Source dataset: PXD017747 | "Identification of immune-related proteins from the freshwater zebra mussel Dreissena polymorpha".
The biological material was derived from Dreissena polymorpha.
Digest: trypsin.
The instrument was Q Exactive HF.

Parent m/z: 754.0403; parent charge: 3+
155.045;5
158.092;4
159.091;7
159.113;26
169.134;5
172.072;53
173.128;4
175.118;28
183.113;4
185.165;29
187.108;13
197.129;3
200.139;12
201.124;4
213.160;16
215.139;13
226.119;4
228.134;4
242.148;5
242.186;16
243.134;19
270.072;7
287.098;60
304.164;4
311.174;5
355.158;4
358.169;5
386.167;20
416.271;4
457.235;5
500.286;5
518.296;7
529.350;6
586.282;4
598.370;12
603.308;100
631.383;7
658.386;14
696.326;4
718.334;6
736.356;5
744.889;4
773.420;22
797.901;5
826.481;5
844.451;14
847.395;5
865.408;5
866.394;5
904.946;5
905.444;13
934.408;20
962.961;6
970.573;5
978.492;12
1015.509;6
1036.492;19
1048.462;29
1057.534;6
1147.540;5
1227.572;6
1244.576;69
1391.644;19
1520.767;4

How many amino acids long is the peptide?
The peptide is 20 residues long.

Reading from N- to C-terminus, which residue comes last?
Arginine, R.

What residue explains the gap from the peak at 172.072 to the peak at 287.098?
The match is aspartate (D): gap 115.026, residue mass 115.027.

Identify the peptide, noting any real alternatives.
NGDVIELKFPVNSEDPTTER
How sure: 99%
Other contenders: none in contention

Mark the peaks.
b2-NH3 = 155.05; y1-NH3 = 158.09; int. PV-CO = 169.13; b2 = 172.07; y1 = 175.12; int. VI-CO = 185.17; int. PV = 197.13; int. VI = 213.16; int. IE-CO = 215.14; int. LK = 242.19; int. IE = 243.13; b3-NH3 = 270.07; b3 = 287.10; y2 = 304.16; int. PVN = 311.17; b4 = 386.17; int. ELKF = 518.30; y5-NH3 = 586.28; y5 = 603.31; y12²⁺ = 696.33; y6 = 718.33; y7 = 847.40; y8 = 934.41; y17-H2O²⁺ = 978.49; y18-NH3²⁺ = 1036.49; y9 = 1048.46; y10 = 1147.54; y11-NH3 = 1227.57; y11 = 1244.58; y12 = 1391.64

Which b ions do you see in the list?
b2, b3 and b4.

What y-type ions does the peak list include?
y1, y2, y5, y6, y7, y8, y9, y10, y11 and y12.